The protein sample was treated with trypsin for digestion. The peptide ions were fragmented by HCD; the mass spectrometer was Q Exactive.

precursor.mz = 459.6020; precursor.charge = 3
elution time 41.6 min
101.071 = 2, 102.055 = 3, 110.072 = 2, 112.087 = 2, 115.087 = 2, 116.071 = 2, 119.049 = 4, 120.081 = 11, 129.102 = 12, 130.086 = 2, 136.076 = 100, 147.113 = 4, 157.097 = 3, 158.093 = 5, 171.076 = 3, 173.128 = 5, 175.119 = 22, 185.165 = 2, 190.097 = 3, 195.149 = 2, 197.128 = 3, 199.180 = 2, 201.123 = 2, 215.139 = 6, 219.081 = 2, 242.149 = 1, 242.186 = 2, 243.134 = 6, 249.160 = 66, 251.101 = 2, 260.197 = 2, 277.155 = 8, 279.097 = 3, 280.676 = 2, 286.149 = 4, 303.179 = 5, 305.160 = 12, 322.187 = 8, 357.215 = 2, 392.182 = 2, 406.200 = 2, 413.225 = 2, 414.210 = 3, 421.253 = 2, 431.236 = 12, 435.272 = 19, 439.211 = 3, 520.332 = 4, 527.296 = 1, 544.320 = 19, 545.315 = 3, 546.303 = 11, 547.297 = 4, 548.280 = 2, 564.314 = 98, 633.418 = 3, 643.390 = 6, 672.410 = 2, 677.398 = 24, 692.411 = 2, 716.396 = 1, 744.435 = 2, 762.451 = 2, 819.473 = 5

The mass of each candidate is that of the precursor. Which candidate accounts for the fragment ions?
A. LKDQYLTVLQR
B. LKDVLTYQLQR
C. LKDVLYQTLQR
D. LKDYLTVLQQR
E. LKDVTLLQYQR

Result: D, LKDYLTVLQQR.

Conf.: firm
Fragment matches:
  101.07 immonium Q
  112.09 immonium R-NH3
  136.08 immonium Y
  158.09 y1-NH3
  175.12 y1
  242.19 b2
  286.15 y2-NH3
  303.18 y2
  357.22 b3
  392.18 internal DYL
  413.23 y3-H2O
  414.21 y3-NH3
  431.24 y3
  527.30 y4-NH3
  544.32 y4
  643.39 y5
  716.40 b6-H2O
  744.44 y6